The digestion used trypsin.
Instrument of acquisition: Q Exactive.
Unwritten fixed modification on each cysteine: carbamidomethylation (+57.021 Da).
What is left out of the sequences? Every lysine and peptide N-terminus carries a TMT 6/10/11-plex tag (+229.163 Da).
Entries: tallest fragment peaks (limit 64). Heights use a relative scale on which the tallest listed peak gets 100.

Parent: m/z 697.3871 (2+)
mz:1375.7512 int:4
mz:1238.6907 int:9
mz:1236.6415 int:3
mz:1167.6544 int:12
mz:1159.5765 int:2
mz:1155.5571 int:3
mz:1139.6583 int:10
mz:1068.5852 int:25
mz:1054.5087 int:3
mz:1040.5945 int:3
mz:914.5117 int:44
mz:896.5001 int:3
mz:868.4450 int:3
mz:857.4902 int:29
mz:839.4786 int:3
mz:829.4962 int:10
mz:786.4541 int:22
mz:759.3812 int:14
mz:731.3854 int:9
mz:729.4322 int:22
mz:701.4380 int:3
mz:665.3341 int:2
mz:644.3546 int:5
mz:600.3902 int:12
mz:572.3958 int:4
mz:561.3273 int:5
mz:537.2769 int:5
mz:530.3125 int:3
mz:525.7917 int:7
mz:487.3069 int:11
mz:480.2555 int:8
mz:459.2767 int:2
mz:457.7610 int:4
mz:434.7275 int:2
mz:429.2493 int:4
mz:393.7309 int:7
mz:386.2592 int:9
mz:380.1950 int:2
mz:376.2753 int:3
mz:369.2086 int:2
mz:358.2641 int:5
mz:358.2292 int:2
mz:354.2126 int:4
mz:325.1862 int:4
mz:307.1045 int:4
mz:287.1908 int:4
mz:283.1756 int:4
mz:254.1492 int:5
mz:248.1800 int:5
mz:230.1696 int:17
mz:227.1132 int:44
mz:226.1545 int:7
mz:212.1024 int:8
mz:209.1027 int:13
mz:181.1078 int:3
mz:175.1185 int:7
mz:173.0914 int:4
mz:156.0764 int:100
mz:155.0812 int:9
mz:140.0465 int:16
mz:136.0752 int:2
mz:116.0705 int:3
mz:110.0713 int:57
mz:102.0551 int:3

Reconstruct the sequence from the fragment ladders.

The precursor, m/z 697.3871 with charge state 2+, has neutral mass 1392.760 Da.

From the C-terminus, the y series, with water plus one proton (19.018) as its origin:
y1 156.0764: +137.0586 = H
y2 227.1132: +71.0368 = A
y? 480.2555: +253.1423 = a gap, perhaps P + R
y? 537.2769: +57.0214 = G
y? 665.3341: +128.0572 = a gap, perhaps Q, or A + G
From: last y ion; to: whole peptide (MH+); difference: 728.43 = unidentified residues

Take a proton (1.007) as the start and read the b series from the N-terminus:
b1 287.1908: +286.1835 = G with the terminal +229.16
b2 386.2592: +99.0684 = V
b3 487.3069: +101.0477 = T
b4 600.3902: +113.0833 = L/I
b5 729.4322: +129.0420 = E
b6 786.4541: +57.0219 = G
b7 857.4902: +71.0361 = A
b8 914.5117: +57.0215 = G
b10 1068.5852: +154.0735 = a gap, perhaps G + P
b11 1167.6544: +99.0692 = V
b12 1238.6907: +71.0363 = A
Subtract the last b ion from the whole peptide (MH+, less water): 137.07 = H

Together the steps give GVTLEGAG[154.0735]VAH, with each open stretch written as its mass. Read L as L or I.

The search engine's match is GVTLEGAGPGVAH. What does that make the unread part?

PG weighs 154.074, for the gap of 154.0735.
Peptide mass: 1392.756 Da (calculated).

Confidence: firm
Peak assignments: {"102.0551": "imm(E)", "110.0713": "imm(H)", "155.0812": "GP internal", "156.0764": "y1", "209.1027": "y2-H2O", "212.1024": "GPG internal", "227.1132": "y2", "230.1696": "whole tag", "254.1492": "PGV internal", "287.1908": "b1", "325.1862": "PGVA internal", "358.2641": "a2", "386.2592": "b2", "480.2555": "y5", "487.3069": "b3", "537.2769": "y6", "572.3958": "a4", "600.3902": "b4", "665.3341": "y8", "701.4380": "a5", "729.4322": "b5", "786.4541": "b6", "829.4962": "a7", "839.4786": "b7-H2O", "857.4902": "b7", "896.5001": "b8-H2O", "914.5117": "b8", "1040.5945": "a10", "1068.5852": "b10", "1139.6583": "a11", "1167.6544": "b11", "1238.6907": "b12"}